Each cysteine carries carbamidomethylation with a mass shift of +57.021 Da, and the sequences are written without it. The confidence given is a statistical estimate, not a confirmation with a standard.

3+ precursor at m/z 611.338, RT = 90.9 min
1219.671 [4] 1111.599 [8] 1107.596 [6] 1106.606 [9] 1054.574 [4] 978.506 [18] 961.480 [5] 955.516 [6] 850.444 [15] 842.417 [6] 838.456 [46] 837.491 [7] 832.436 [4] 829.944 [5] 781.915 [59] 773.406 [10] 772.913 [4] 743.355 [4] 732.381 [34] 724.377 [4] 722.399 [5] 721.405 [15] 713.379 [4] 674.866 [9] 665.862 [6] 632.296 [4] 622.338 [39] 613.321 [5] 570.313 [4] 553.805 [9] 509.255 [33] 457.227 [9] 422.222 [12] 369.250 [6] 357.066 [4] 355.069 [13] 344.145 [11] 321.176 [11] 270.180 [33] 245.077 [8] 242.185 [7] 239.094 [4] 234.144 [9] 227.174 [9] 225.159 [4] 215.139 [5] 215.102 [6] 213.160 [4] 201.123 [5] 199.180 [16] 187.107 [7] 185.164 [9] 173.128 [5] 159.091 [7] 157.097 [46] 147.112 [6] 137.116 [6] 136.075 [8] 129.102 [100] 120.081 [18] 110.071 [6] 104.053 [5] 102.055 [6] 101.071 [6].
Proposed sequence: (+43.01)-IIVDELKQEVISTSSK [0.99]
Mods: carbamylation on the N-terminus; Calculated mass: 1830.9939 Da; Bonds covered: 15 of 15; Organism: Homo sapiens; Neutral mass: 1830.992 Da; Order not shown by the fragments: none
Ions assigned:
101.071  Q immonium
102.055  E immonium
129.102  a1
147.112  y1
157.097  b1
173.128  int IS-CO
185.164  int IV-CO
187.107  int VD-CO
201.123  int IS
213.160  int IV
215.102  int VD
234.144  y2
242.185  a2
245.077  int DE
270.180  b2
321.176  y3
344.145  int VDE
369.250  b3
422.222  y4
457.227  int IVDE
509.255  y5
553.805  y10 2+
613.321  b5
622.338  y6
665.862  y12-H2O 2+
674.866  y12 2+
721.405  y7
732.381  y13 2+
772.913  y14-H2O 2+
773.406  y14-NH3 2+
781.915  y14 2+
829.944  y15-NH3 2+
832.436  y8-H2O
838.456  y15 2+
850.444  y8
961.480  y9-NH3
978.506  y9
1106.606  y10
1111.599  b9

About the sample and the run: The material is from Homo sapiens. Sample conditions: extract: whole proteome; method: triplex SILAC (light/medium/heavy), basic reversed-phase fractionation, Q Exactive; silac mix: light lenalidomide 1 uM, medium lenalidomide 10 uM, heavy DMSO; fraction: 06. Proteins were digested with trypsin. Fragmentation was carried out by HCD.